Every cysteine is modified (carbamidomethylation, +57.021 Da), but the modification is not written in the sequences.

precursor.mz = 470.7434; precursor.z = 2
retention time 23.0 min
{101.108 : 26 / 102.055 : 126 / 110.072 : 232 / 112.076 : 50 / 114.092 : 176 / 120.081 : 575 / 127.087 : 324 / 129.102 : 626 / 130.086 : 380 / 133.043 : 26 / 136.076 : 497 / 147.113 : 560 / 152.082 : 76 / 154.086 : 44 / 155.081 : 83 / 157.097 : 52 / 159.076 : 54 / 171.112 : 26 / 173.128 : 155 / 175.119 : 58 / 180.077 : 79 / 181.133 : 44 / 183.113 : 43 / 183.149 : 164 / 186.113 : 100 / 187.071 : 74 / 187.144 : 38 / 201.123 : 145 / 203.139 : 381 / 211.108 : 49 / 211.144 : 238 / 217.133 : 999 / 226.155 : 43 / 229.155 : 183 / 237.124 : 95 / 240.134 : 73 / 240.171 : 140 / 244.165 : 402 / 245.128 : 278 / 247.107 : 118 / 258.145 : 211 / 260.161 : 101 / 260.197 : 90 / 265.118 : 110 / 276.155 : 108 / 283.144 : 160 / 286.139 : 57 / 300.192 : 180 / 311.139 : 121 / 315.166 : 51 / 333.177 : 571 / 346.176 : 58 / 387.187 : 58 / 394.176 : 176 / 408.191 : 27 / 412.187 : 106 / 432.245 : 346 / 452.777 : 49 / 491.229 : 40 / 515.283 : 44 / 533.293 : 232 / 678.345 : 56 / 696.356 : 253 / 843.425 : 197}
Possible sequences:
1. PFYTVGEK | very high
Molecular formula: C45H65N9O13
Intensity explained: 69%
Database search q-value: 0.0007
Protein match: Complement component C7 (C7, A0A9L0TLN0)
Organism: Equus caballus
Stretches of unproven order: none
Peak annotations:
{101.108 : 26 = immonium K / 102.055 : 126 = immonium E / 110.072 : 232 = unassigned / 112.076 : 50 = unassigned / 114.092 : 176 = unassigned / 120.081 : 575 = immonium F / 127.087 : 324 = unassigned / 129.102 : 626 = y1-H2O / 130.086 : 380 = y1-NH3 / 133.043 : 26 = unassigned / 136.076 : 497 = immonium Y / 147.113 : 560 = y1 / 152.082 : 76 = unassigned / 154.086 : 44 = unassigned / 155.081 : 83 = unassigned / 157.097 : 52 = int. VG / 159.076 : 54 = int. GE-CO / 171.112 : 26 = unassigned / 173.128 : 155 = int. TV-CO / 175.119 : 58 = unassigned / 180.077 : 79 = unassigned / 181.133 : 44 = unassigned / 183.113 : 43 = int. TV-H2O / 183.149 : 164 = unassigned / 186.113 : 100 = unassigned / 187.071 : 74 = int. GE / 187.144 : 38 = unassigned / 201.123 : 145 = int. TV / 203.139 : 381 = unassigned / 211.108 : 49 = unassigned / 211.144 : 238 = unassigned / 217.133 : 999 = a2 / 226.155 : 43 = unassigned / 229.155 : 183 = unassigned / 237.124 : 95 = int. YT-CO / 240.134 : 73 = unassigned / 240.171 : 140 = unassigned / 244.165 : 402 = unassigned / 245.128 : 278 = b2 / 247.107 : 118 = int. YT-H2O / 258.145 : 211 = y2-H2O / 260.161 : 101 = unassigned / 260.197 : 90 = unassigned / 265.118 : 110 = int. YT / 276.155 : 108 = y2 / 283.144 : 160 = int. FY-CO / 286.139 : 57 = int. VGE / 300.192 : 180 = unassigned / 311.139 : 121 = int. FY / 315.166 : 51 = y3-H2O / 333.177 : 571 = y3 / 346.176 : 58 = unassigned / 387.187 : 58 = int. TVGE / 394.176 : 176 = int. FYT-H2O / 408.191 : 27 = b3 / 412.187 : 106 = int. FYT / 432.245 : 346 = y4 / 452.777 : 49 = unassigned / 491.229 : 40 = b4-H2O / 515.283 : 44 = y5-H2O / 533.293 : 232 = y5 / 678.345 : 56 = y6-H2O / 696.356 : 253 = y6 / 843.425 : 197 = y7}

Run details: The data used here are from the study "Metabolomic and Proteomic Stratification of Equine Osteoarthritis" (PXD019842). Species: Equus caballus. Sample details: material: synovial fluid; extract: ProteoMiner depleted. enzyme=trypsin. The instrument was Q Exactive.